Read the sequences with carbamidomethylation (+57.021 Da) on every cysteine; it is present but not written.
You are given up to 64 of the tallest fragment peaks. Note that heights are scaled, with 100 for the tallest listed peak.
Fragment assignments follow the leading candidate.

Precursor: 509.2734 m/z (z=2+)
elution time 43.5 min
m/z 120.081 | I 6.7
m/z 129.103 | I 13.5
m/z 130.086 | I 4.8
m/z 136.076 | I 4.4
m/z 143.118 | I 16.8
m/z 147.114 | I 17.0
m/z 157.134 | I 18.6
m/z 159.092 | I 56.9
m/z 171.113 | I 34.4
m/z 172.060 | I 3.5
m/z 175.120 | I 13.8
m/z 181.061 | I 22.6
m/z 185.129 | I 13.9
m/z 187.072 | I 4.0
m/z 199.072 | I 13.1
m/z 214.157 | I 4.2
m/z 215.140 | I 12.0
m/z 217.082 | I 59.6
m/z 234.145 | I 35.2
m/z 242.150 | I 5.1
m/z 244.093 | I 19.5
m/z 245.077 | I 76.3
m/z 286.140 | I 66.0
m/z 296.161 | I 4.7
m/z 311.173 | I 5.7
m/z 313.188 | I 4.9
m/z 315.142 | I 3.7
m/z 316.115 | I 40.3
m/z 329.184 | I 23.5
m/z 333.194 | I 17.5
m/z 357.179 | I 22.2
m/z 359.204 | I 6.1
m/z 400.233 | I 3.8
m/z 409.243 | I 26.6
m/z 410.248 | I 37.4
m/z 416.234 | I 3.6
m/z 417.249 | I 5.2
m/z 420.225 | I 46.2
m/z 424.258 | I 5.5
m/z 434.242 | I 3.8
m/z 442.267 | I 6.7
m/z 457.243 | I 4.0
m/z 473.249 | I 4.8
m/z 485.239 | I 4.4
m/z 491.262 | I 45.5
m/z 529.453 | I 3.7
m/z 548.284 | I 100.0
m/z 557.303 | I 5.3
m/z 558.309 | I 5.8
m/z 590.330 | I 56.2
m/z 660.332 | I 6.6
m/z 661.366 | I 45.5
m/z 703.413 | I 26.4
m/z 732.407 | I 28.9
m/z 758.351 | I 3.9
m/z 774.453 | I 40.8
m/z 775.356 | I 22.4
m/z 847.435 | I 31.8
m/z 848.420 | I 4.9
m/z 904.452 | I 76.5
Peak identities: y1 147.114; y2 234.145; y3 420.225; y4 491.262; y5 548.284; y6 661.366; y7 732.407; y8 847.435; y9 904.452; b2 171.113; b3 286.140; b4 357.179; y1-H2O 129.103; y1-NH3 130.086; y4-H2O 473.249; a2 143.118; a4 329.184; int(AI-CO) 157.134; int(AI) 185.129; int(DA) 187.072; int(AIG) 242.150; int(GDA) 244.093; int(AIGA) 313.188; imm(W) 159.092
First choice: LGDAIGAWSK (99%)
Mass error: +3.1 ppm | Share of listed intensity explained: 56% | Backbone bonds with an ion: 9 of 9 | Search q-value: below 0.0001 | From protein: Purine nucleoside permease (BruAb1_1536, Q57BX0) | Position in protein: 236-245 | Species: Brucella abortus

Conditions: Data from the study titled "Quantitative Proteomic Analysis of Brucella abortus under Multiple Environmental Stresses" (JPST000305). The sample was taken from Brucella abortus. Conditions of this sample: strain: 104-M; material: cells. The digestion used trypsin. Acquisition was done on Q Exactive.